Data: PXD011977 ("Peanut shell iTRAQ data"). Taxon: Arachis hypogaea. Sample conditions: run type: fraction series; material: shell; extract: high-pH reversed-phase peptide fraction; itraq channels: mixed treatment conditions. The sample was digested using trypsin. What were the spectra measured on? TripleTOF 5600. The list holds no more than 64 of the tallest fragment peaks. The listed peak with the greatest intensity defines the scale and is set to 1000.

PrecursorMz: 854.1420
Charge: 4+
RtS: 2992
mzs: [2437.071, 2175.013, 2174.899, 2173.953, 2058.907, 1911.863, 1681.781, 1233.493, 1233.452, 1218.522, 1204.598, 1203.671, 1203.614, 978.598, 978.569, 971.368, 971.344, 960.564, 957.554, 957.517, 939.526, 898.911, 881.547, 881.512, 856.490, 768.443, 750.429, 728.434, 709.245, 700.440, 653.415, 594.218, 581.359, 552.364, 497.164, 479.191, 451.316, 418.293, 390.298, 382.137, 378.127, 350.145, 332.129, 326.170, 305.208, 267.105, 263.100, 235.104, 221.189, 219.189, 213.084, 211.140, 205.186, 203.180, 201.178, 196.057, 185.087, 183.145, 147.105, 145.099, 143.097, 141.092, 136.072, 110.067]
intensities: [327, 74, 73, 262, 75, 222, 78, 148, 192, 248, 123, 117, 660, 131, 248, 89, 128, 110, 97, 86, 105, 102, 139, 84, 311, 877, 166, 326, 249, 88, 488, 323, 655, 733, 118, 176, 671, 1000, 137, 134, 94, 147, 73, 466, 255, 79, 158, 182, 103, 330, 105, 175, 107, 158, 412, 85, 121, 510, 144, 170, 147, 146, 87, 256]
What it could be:
1. (+304.21)-LYFQTMDPDHEDN(+0.98)FDFDPLDTTK(+304.21) (0.90)
Formula: C139[13C]14H221N33[15N]2O51S | Species: Arachis hypogaea | Observed mass: 3412.539 Da | Order taken from the database: M6-D7, P8-E11, F16-D17
Assigned peaks:
DPL internal	326.17
PDH internal	350.15
DN(+0.98)F internal	378.13
DHE internal	382.14
a1	390.30
b1	418.29
y1	451.32
PDHE internal	479.19
DHED internal	497.16
y2	552.36
b2	581.36
PDHED internal	594.22
y3	653.42
a3	700.44
PDHEDN(+0.98) internal	709.25
b3	728.43
y4-18	750.43
y4	768.44
b4	856.49
y5	881.51
b12(2+)	898.91
b5-18	939.53
b5	957.52
y6-18	960.56
y6	978.57
b7	1203.61
b17(2+)	1218.52
b11	1681.78
b13	1911.86
b14	2058.91
b15	2173.95